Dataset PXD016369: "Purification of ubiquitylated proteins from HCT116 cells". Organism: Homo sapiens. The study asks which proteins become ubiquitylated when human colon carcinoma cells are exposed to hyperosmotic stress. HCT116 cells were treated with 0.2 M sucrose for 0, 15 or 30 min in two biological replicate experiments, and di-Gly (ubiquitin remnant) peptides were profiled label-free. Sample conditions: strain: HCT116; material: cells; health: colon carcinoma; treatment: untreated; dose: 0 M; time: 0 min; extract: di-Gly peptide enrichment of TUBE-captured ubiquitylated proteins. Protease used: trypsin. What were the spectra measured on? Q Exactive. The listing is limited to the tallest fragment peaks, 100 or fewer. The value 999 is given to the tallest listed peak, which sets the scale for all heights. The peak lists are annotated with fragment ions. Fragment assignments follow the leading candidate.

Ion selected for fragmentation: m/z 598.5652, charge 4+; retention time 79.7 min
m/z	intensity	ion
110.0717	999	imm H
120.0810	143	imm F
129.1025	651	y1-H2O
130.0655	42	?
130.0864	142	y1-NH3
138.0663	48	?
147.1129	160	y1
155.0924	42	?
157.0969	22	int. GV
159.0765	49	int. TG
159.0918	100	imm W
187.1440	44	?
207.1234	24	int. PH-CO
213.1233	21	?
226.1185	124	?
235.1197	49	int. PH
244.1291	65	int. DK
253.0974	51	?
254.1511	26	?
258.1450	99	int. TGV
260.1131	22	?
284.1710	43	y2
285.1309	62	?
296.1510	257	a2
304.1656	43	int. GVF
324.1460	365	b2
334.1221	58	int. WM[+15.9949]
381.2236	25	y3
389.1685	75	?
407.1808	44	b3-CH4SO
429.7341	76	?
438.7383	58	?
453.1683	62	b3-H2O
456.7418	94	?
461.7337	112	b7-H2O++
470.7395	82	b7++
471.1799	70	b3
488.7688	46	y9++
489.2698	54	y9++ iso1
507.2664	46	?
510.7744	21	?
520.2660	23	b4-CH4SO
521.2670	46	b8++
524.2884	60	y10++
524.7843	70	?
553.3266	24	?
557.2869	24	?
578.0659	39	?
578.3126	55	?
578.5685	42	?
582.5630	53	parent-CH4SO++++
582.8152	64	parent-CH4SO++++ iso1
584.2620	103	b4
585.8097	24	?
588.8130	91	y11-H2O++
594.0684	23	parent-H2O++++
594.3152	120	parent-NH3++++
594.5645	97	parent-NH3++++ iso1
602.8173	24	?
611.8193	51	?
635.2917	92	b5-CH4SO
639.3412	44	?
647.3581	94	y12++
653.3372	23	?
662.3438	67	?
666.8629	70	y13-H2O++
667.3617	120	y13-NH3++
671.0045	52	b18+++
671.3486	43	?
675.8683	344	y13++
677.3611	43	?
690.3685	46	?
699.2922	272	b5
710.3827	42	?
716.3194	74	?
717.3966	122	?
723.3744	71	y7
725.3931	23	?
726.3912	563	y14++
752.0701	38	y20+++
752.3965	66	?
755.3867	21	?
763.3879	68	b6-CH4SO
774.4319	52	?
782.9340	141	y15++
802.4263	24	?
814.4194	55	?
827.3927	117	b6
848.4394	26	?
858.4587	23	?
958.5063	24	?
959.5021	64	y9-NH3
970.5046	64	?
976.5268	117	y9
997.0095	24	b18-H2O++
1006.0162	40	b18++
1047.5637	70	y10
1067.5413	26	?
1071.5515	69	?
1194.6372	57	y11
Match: HWM[+15.9949]LDKLTGVFAPRPSTGPHK (almost certain, 99%)
PTMs: oxidation on M3; Calculated monoisotopic mass: 2390.2318 Da; Share of listed intensity explained: 76%; Backbone bonds with an ion: 16 of 20; Observed mass: 2390.232 Da; Order not fixed by the main ion series: P13-R14, P15-G18